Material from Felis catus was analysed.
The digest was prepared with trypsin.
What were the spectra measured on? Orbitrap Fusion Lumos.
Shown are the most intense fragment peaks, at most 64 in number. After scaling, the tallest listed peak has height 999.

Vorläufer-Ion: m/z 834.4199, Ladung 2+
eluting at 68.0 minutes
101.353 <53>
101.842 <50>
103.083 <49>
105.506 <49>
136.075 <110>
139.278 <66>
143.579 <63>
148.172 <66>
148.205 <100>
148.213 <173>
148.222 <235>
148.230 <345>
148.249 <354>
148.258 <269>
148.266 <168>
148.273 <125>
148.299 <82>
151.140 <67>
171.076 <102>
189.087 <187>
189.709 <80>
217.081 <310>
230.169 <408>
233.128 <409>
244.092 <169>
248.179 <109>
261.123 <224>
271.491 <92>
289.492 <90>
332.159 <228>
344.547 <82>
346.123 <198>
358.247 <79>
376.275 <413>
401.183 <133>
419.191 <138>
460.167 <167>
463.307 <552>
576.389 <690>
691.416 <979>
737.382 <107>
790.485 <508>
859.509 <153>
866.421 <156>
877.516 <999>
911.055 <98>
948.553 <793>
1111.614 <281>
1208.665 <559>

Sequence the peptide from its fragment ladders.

Taking the precursor at m/z 834.4199 with its charge of 2+, we get a neutral mass of 1666.825 Da.

y-ion series, C-terminus onward, starting at 19.018 (water plus a proton):
y1 376.275: +357.257 = K(+229.16)
y2 463.307: +87.032 = S
y3 576.389: +113.082 = L/I
y4 691.416: +115.027 = D
y5 790.485: +99.069 = V
y6 877.516: +87.031 = S
y7 948.553: +71.037 = A
y8 1111.614: +163.061 = Y
y9 1208.665: +97.051 = P
Difference between MH+ and the last y ion: 459.17 = residues not identified by this step

From the N-terminus, the b series, with one proton (1.007) as its origin:
b2 217.081: +216.074 = a gap (could be D + T, or E + S, in either order)
b3 346.123: +129.042 = E
b4 460.167: +114.044 = N

These steps get as far as [216.074]ENPYASVDLSK(+229.16), leaving the gaps open. L stands for leucine or isoleucine, which have the same mass.

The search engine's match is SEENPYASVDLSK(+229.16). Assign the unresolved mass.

The gap of 216.074 is SE, calculated 216.075.
Its calculated mass is 1666.825 Da, and the precursor gives 1666.825.

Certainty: almost certain
Ion assignments: 136.075 [imm. Y], 189.087 [a2], 217.081 [b2], 230.169 [cleaved tag], 233.128 [int(PY-CO)], 244.092 [int(EN)], 261.123 [int(PY)], 332.159 [int(PYA)], 346.123 [b3], 376.275 [y1], 419.191 [int(PYAS)], 460.167 [b4], 463.307 [y2], 576.389 [y3], 691.416 [y4], 790.485 [y5], 859.509 [y6-H2O], 877.516 [y6], 948.553 [y7], 1111.614 [y8], 1208.665 [y9]